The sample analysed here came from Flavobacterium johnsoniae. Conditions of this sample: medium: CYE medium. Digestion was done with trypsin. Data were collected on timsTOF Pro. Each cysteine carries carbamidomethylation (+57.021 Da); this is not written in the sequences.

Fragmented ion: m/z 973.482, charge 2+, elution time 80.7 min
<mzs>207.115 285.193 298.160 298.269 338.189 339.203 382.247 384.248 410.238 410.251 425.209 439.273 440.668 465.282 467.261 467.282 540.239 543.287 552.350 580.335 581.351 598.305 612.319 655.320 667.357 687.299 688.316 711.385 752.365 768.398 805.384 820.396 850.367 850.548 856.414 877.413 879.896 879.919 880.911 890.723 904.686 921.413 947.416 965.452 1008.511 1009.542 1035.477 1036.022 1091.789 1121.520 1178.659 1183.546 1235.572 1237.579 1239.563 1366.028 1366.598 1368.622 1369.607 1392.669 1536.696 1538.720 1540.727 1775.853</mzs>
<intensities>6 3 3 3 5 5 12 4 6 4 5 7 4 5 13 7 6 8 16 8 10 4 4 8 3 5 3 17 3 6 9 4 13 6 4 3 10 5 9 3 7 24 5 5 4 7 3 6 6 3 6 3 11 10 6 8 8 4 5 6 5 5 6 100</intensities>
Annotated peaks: 425.209 is y3 | 540.239 is y4 | 687.299 is y5 | 850.367 is y6 | 921.413 is y7 | 1121.520 is y9 | 1235.572 is y10 | 1366.598 is y11 | 1536.696 is y13 | 1775.853 is y16 | 339.203 is b4 | 410.238 is b5 | 467.261 is b6 | 580.335 is b7 | 711.385 is b8 | 879.919 is y16-NH3 2+ | 1008.511 is b11-NH3 | 552.350 is a7
Proposed peptides: {"GLPAAGLMNSLAYFDSYR": "very strong, 99%"}
Theoretical neutral mass: 1944.9404 Da
Share of listed intensity explained: 50%
Organism: Flavobacterium johnsoniae
Measured neutral mass: 1944.949 Da
Residues whose order the peaks leave open: G1-L2, P3-A4, S10-L11, S16-R18